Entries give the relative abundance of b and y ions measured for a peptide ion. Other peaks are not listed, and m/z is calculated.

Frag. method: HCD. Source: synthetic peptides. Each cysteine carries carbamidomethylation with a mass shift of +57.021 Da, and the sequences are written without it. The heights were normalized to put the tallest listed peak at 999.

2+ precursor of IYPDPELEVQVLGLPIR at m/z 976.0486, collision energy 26
175.119 = 40 [y1], 277.155 = 240 [b2], 385.256 = 350 [y3], 489.234 = 30 [b4],
498.340 = 60 [y4], 555.361 = 270 [y5], 668.445 = 150 [y6], 731.935 = 519 [y13^2+],
767.514 = 100 [y7], 789.448 = 10 [y14^2+], 828.414 = 20 [b7], 837.975 = 999 [y15^2+],
895.572 = 160 [y8], 919.507 = 170 [y16^2+], 957.456 = 10 [b8], 994.641 = 130 [y9],
1056.525 = 10 [b9], 1123.683 = 140 [y10], 1236.767 = 70 [y11], 1283.652 = 10 [b11],
1365.810 = 20 [y12], 1462.863 = 180 [y13], 1577.890 = 30 [y14], 1674.943 = 100 [y15]

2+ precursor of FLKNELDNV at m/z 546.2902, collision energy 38
118.086 = 579 [y1], 232.129 = 430 [y2], 261.160 = 480 [b2], 316.674 = 50 [b5^2+],
347.156 = 30 [y3], 389.255 = 140 [b3], 430.729 = 40 [b7^2+], 503.298 = 579 [b4],
632.340 = 999 [b5], 745.424 = 240 [b6], 831.421 = 300 [y7], 860.451 = 340 [b7],
944.505 = 40 [y8], 974.494 = 70 [b8]

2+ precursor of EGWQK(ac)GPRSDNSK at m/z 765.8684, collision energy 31
234.145 = 130 [y2], 348.188 = 160 [y3], 373.151 = 150 [b3], 463.215 = 310 [y4],
579.797 = 150 [y10^2+], 672.836 = 460 [y11^2+], 701.347 = 519 [y12^2+], 803.401 = 260 [y7],
860.422 = 999 [y8], 1030.528 = 729 [y9], 1158.586 = 130 [y10], 1183.549 = 350 [b10]

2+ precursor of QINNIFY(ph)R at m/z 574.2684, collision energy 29
175.119 = 90 [y1], 242.150 = 130 [b2], 356.193 = 20 [b3], 418.149 = 360 [y2],
453.697 = 20 [y6^2+], 470.236 = 30 [b4], 583.320 = 20 [b5], 678.301 = 380 [y4],
792.344 = 330 [y5], 906.387 = 999 [y6], 1019.471 = 70 [y7]

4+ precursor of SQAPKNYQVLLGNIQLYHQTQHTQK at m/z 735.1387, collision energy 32
147.113 = 108 [y1], 216.098 = 864 [b2], 275.171 = 81 [y2], 287.135 = 405 [b3],
376.219 = 162 [y3], 395.198 = 54 [b7^2+], 459.227 = 405 [b8^2+], 504.254 = 81 [y8^2+],
508.762 = 297 [b9^2+], 513.278 = 135 [y4], 565.304 = 135 [b10^2+], 585.786 = 54 [y9^2+],
626.326 = 81 [b6], 641.337 = 81 [y5], 642.328 = 135 [y10^2+], 674.369 = 54 [y17^3+],
706.357 = 162 [y11^2+], 742.384 = 162 [y6], 762.900 = 108 [y12^2+], 789.389 = 135 [b7],
819.921 = 135 [y13^2+], 848.432 = 999 [y14^2+], 852.122 = 54 [y21^3+], 870.443 = 108 [y7],
884.473 = 135 [y22^3+], 888.461 = 81 [b23^3+], 904.974 = 729 [y15^2+], 908.152 = 81 [y23^3+],
917.448 = 432 [b8], 961.516 = 459 [y16^2+], 1007.502 = 243 [y8], 1011.050 = 189 [y17^2+],
1016.516 = 324 [b9], 1129.600 = 81 [b10], 1170.565 = 189 [y9], 1213.632 = 54 [y20^2+],
1283.649 = 135 [y10], 1411.708 = 54 [y11]

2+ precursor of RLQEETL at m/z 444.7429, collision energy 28
132.102 = 440 [y1], 233.150 = 350 [y2], 270.192 = 130 [b2], 379.196 = 110 [b6^2+],
398.251 = 250 [b3], 527.294 = 440 [b4], 656.336 = 999 [b5], 757.384 = 709 [b6]

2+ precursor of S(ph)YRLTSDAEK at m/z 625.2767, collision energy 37
147.113 = 999 [y1], 276.155 = 250 [y2], 347.193 = 470 [y3], 460.246 = 40 [y8^2+],
462.219 = 40 [y4], 487.170 = 20 [b3], 541.777 = 330 [y9^2+], 549.251 = 80 [y5],
650.299 = 80 [y6], 763.383 = 110 [y7], 903.361 = 70 [b7], 974.398 = 30 [b8]

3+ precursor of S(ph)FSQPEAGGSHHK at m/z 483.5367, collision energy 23
147.113 = 70 [y1], 283.146 = 40 [y5^2+], 284.172 = 80 [y2], 311.656 = 140 [y6^2+],
315.074 = 130 [b2], 347.175 = 220 [y7^2+], 402.106 = 40 [b3], 460.223 = 999 [y9^2+],
508.263 = 30 [y4], 524.252 = 150 [y10^2+], 565.284 = 100 [y5], 567.768 = 629 [y11^2+],
622.306 = 180 [y6], 693.343 = 180 [y7], 822.385 = 20 [y8], 919.438 = 80 [y9]

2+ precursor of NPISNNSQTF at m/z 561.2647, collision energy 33
166.086 = 999 [y1], 212.103 = 160 [b2], 267.134 = 649 [y2], 325.187 = 380 [b3],
412.219 = 110 [b4], 526.262 = 160 [b5], 640.305 = 230 [b6], 710.310 = 110 [y6],
727.337 = 190 [b7], 855.396 = 60 [b8]

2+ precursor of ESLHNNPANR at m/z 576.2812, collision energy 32
175.119 = 130 [y1], 217.082 = 90 [b2], 289.162 = 30 [y2], 411.702 = 160 [y7^2+],
457.252 = 999 [y4], 467.225 = 70 [b4], 468.244 = 50 [y8^2+], 511.760 = 30 [y9^2+],
571.295 = 30 [y5], 581.268 = 60 [b5], 685.338 = 140 [y6], 695.311 = 30 [b6],
822.397 = 70 [y7]

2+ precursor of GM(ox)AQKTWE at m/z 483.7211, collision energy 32
148.060 = 849 [y1], 205.064 = 999 [b2], 276.101 = 220 [b3], 334.140 = 310 [y2],
404.160 = 150 [b4], 435.187 = 90 [y3], 532.255 = 110 [b5], 563.282 = 579 [y4],
633.302 = 260 [b6], 691.341 = 140 [y5], 762.378 = 679 [y6]

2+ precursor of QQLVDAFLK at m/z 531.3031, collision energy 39
147.113 = 962 [y1], 257.124 = 197 [b2], 260.197 = 987 [y2], 370.208 = 62 [b3],
407.265 = 419 [y3], 478.302 = 666 [y4], 593.329 = 999 [y5], 692.398 = 617 [y6],
805.482 = 395 [y7]